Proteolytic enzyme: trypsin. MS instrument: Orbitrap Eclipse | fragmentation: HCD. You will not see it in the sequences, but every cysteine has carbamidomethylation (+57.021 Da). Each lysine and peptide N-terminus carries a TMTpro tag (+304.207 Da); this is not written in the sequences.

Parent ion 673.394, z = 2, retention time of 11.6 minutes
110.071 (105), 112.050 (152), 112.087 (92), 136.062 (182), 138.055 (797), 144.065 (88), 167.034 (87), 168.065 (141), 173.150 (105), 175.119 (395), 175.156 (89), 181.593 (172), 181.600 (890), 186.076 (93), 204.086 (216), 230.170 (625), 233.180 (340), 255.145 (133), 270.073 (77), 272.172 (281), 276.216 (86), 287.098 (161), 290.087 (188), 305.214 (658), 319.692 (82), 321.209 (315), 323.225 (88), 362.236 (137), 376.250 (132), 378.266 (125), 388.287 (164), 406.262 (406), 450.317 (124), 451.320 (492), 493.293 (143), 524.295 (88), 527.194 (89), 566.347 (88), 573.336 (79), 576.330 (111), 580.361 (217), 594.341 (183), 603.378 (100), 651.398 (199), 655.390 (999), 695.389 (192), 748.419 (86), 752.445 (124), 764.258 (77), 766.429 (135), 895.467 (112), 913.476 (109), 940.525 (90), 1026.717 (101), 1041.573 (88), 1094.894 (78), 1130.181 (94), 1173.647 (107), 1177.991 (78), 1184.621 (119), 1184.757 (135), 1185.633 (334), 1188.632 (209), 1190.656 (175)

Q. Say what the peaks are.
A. 451.32 (y1 +K), 580.36 (y2 +E), 651.40 (y3 +A), 752.45 (y4 +T), 940.53 (y6 +ST), 406.26 (b1 +T), 493.29 (b2 +S), 594.34 (b3 +T), 695.39 (b4 +T), 766.43 (b5 +A), 895.47 (b6 +E), 576.33 (b3-18), 748.42 (b5-18), 378.27 (a1), 566.35 (a3), 305.21 (intact tag)

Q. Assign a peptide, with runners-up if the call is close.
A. TSTTAEK, probability 99%

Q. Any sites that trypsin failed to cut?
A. No.